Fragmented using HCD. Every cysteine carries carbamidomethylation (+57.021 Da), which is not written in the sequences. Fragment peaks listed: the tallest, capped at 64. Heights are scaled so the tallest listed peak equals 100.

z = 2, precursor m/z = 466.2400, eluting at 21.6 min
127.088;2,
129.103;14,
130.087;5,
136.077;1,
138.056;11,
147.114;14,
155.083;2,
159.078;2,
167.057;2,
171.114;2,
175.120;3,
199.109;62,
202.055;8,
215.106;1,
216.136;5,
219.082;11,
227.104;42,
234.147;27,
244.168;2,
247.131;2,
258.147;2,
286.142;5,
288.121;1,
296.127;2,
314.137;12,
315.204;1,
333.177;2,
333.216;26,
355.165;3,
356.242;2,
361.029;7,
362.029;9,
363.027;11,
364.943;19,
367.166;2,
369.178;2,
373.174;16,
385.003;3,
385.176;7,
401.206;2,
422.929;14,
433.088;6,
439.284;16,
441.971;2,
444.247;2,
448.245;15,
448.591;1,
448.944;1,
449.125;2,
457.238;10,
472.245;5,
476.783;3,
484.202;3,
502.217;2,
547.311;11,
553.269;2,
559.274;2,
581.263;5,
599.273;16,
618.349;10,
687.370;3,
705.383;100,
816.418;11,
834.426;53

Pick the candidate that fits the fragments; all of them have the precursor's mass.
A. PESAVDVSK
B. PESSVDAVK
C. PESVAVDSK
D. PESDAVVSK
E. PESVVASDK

The answer is A. Matched b and y ion counts: 12 for A, 6 for B, 8 for C, 9 for D and 6 for E.

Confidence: probable
What each peak is: y1-18 129.103, y1-17 130.087, y1 147.114, int. SA 159.078, int. AV 171.114, a2 199.109, int. VD 215.106, y2-18 216.136, b2 227.104, y2 234.147, int. SAV 258.147, a3 286.142, int. ESA 288.121, b3-18 296.127, b3 314.137, y3-18 315.204, y3 333.216, b4-18 367.166, int. SAVD 373.174, b4 385.176, int. VDVS 401.206, y4 448.245, prec-18(2+) 457.238, y5 547.311, b6-18 581.263, b6 599.273, y6 618.349, y7-18 687.370, y7 705.383, y8-18 816.418, y8 834.426